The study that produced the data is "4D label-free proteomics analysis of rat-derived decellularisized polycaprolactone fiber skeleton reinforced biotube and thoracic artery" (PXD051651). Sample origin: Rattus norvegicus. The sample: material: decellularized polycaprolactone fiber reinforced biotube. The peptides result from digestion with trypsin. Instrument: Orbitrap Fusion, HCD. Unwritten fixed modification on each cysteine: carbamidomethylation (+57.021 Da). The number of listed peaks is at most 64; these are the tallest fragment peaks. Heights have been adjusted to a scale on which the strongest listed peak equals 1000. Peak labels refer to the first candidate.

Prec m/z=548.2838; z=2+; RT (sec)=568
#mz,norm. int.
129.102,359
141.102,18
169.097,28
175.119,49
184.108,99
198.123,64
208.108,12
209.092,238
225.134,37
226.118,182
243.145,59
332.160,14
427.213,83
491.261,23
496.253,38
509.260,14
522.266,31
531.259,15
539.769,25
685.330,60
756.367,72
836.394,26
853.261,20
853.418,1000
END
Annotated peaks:
y1 +R 175.119
y4 +FAE 522.266
y5 +Y 685.330
y6 +A 756.367
y7 +P 853.418
y7²⁺ 427.213
y8²⁺ +K 491.261
b2 +NK 243.145
y7-NH3 836.394
b2-H2O 225.134
b2-NH3 226.118
p-NH3²⁺ 539.769
int. PA-CO 141.102
int. PA 169.097
int. PAY 332.160
Call: NKPAYFAER, 99%
PTMs: none | Intensity explained: 67% | Cleavages seen: 6 of 8 | Organism: Rattus norvegicus | Precursor neutral mass: 1094.553 Da | Order not fixed by the main ion series: F6-E8